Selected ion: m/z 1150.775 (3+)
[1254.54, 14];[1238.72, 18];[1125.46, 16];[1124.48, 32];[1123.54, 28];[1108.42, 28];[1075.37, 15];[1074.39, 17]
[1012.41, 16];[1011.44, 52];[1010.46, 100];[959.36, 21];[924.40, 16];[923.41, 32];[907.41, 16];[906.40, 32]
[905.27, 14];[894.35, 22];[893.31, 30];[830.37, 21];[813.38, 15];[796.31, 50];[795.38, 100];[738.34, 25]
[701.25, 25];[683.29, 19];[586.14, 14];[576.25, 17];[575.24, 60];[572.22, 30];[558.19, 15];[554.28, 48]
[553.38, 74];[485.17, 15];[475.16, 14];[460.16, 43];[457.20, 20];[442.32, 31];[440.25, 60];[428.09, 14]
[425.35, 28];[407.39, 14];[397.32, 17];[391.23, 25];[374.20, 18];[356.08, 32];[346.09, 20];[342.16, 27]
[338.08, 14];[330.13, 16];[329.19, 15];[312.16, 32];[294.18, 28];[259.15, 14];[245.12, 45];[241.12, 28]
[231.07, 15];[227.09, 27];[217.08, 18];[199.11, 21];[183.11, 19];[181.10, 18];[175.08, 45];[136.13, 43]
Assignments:
136.13 → immonium Y
175.08 → y1
183.11 → a2
294.18 → b3-H2O
312.16 → b3
374.20 → y3-NH3
391.23 → y3
397.32 → a4
425.35 → b4
460.16 → y4-H3PO4
553.38 → b5
558.19 → y4
575.24 → y5-H3PO4
576.25 → y5-H3PO4 isotope
738.34 → y6-H3PO4
795.38 → y7-H3PO4
796.31 → y7-H3PO4 isotope
893.31 → y7
894.35 → y7 isotope
923.41 → y8-H3PO4
924.40 → y8-H3PO4 isotope
1010.46 → y9-H3PO4
1011.44 → y9-H3PO4 isotope
1108.42 → y9
1123.54 → y10-H3PO4
1124.48 → b10
1125.46 → b10 isotope
Top hit: LPTLQPEDDDEEEDEEDDDLSQGYDS[+79.9663]SER (90%) / LPTLQPEDDDEEEDEEDDDLSQGYDSS[+79.9663]ER (10%)
Modifications: phosphorylation on S26 | Formula: C135H201N34O70P | Matched intensity: 55% | Bonds covered: 9 of 28 | Measured neutral mass: 3449.303 Da | Stretches of unproven order: L1-T3, P6-D10, E11-L20, S21-Q22, G23-D25, S27-E28

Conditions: In terms of species, the sample is from Mus musculus. Note that the instrument was Orbitrap Fusion Lumos. Fragment m/z values are accurate only to about 0.5.